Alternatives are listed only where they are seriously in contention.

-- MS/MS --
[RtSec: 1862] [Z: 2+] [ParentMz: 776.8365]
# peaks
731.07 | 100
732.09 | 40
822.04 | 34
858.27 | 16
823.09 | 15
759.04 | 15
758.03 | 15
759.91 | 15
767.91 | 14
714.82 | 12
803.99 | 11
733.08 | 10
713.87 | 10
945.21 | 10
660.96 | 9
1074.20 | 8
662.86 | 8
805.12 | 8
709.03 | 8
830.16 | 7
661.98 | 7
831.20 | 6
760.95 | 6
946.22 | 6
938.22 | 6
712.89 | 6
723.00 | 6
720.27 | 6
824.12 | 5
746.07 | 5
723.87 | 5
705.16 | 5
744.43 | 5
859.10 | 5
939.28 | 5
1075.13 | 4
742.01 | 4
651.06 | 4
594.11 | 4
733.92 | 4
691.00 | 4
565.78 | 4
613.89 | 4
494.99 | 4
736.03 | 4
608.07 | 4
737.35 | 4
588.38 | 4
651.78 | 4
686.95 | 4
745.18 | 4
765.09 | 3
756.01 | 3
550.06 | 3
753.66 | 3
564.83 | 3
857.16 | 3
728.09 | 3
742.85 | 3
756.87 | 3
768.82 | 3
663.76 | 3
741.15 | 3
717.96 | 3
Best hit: IDSYEDVPENDEK (99%)
Modifications: none; Molecular formula: C65H97N15O29; Mass error: +0.5 ppm; Intensity explained: 45%; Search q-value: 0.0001; Neutral mass: 1551.658 Da
Assignments: 608.07 b5 | 723.00 b6 | 731.07 y6 | 732.09 y6 isotope | 767.91 precursor-H2O 2+ | 822.04 b7 | 823.09 b7 isotope | 830.16 y7 | 945.21 y8 | 946.22 y8 isotope | 1074.20 y9 | 1075.13 y9 isotope

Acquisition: Peptides were generated by digestion with trypsin. Spectra were acquired by CID fragmentation. Low-resolution MS/MS; allow 0.5 m/z on fragment masses.